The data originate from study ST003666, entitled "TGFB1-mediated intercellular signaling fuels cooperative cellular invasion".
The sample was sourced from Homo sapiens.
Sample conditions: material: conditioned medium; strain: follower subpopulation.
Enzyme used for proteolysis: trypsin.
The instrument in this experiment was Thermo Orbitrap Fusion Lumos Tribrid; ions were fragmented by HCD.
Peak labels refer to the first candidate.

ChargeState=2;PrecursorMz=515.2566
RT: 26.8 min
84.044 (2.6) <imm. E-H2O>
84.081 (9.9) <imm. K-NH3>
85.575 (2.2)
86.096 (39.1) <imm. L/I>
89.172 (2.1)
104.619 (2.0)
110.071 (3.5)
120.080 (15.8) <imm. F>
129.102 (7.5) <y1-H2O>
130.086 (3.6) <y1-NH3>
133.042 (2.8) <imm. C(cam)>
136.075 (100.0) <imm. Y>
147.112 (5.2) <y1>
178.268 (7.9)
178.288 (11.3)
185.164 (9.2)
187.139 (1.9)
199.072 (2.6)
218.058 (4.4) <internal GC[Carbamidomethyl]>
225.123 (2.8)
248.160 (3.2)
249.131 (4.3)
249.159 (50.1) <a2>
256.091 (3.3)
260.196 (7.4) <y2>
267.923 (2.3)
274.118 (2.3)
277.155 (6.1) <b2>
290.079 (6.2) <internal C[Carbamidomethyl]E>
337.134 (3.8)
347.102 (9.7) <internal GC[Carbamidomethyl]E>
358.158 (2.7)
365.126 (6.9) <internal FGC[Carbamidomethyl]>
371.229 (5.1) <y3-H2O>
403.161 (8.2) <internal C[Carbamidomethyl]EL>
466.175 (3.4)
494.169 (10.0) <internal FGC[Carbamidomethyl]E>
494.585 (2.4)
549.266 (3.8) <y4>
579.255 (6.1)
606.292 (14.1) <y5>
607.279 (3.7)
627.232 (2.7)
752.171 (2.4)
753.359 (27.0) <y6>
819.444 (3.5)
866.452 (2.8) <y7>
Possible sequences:
#1 YLFGC[Carbamidomethyl]ELK, near certain
Chemical formula: C48H72N10O13S
Theoretical neutral mass: 1028.5001 Da
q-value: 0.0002
Protein match: Nucleophosmin (NPM1, P06748)
Residues: 17-24
Precursor neutral mass: 1028.499 Da
Termini: one end was not made by the enzyme
Residues whose order the peaks leave open: C5-E6